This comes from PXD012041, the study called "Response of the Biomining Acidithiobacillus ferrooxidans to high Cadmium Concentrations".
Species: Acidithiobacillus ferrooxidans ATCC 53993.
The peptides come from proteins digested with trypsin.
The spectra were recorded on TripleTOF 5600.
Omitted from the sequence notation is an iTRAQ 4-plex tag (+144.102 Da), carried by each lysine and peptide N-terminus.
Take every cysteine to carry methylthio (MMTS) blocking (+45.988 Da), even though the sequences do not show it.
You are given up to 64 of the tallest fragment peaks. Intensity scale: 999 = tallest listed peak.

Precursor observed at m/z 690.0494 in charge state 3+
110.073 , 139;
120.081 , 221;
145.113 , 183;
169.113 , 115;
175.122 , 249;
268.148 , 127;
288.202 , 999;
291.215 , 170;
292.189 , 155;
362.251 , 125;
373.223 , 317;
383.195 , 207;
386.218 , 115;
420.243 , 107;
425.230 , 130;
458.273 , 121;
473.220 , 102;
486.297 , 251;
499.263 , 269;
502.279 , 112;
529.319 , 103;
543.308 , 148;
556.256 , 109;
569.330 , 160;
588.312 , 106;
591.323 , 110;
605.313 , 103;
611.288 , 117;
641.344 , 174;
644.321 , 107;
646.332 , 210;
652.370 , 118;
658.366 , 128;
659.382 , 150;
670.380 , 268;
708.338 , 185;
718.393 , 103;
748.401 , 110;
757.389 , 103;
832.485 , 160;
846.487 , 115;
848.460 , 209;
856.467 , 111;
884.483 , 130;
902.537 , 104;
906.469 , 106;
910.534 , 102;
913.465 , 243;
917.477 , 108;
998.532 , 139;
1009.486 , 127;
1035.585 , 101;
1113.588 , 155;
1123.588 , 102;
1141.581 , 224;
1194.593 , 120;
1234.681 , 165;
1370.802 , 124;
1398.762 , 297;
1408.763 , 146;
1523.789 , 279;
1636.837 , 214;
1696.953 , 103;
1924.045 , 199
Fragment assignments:
y1: 175.12
y2: 288.20
b2: 373.22
b3: 486.30
b9-H2O^2+: 569.33
y6-H2O: 652.37
y6: 670.38
b13^2+: 748.40
y16^2+: 848.46
y8: 856.47
b7-NH3: 910.53
y9: 913.47
y11-H2O: 1123.59
y11: 1141.58
b12: 1398.76
Top candidate: IDLTALREVGGEPVADIR
Certainty: 99%
Other candidates: none in contention
Modifications: only the fixed ones | Chemical formula: C87[13C]3H154N25[15N]O29 | Monoisotopic mass: 2067.1446 Da | Error: -8.8 ppm | Explained intensity: 35% | From protein: 3-phosphoshikimate 1-carboxyvinyltransferase (aroA, B5EQ20) | Protein positions: 276-293 | Taxon: Acidithiobacillus ferrooxidans | Observed mass: 2067.126 Da | Residues whose order the peaks leave open: I1-D2, T4-R7, E8-V9, G11-E12, V14-D16